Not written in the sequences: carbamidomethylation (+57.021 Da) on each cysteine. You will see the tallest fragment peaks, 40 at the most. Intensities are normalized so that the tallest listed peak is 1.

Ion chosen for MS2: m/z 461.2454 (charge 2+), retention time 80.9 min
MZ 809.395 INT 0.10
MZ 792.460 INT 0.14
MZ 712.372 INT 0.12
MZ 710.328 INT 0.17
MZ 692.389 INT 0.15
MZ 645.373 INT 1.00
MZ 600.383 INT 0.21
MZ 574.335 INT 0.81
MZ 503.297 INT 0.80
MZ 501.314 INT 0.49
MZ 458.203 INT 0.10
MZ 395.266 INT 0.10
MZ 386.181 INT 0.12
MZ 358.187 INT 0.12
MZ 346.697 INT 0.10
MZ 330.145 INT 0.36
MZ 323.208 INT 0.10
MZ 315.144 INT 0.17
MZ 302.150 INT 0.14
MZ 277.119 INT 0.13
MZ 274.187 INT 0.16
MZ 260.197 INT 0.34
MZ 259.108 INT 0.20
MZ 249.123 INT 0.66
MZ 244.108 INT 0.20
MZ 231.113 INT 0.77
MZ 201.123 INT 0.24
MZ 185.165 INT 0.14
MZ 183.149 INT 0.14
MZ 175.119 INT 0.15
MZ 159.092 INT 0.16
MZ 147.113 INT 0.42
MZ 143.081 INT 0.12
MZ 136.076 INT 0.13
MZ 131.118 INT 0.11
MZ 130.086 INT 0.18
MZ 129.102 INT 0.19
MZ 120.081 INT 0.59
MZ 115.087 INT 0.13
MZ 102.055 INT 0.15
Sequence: EFAAGWIK
Probability correct: 99%
Modified residues: none
Calculated monoisotopic mass: 920.4756 Da
Precursor mass error: +0.7 ppm
Bond coverage: 5 of 7
Observed mass: 920.476 Da
Order not shown by the fragments: E1-F2, G5-W6
Annotated peaks: 147.113 y1; 260.197 y2; 503.297 y4; 574.335 y5; 645.373 y6; 277.119 b2; 129.102 y1-H2O; 130.086 y1-NH3; 259.108 b2-H2O; 330.145 b3-H2O; 458.203 b5-H2O; 102.055 a1; 249.123 a2; 115.087 int AA-CO; 143.081 int AA; 244.108 int GW; 315.144 int AGW; 386.181 int AAGW; 120.081 imm(F); 159.092 imm(W)

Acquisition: Protease: trypsin. Data were collected with HCD fragmentation on Orbitrap Exploris 480.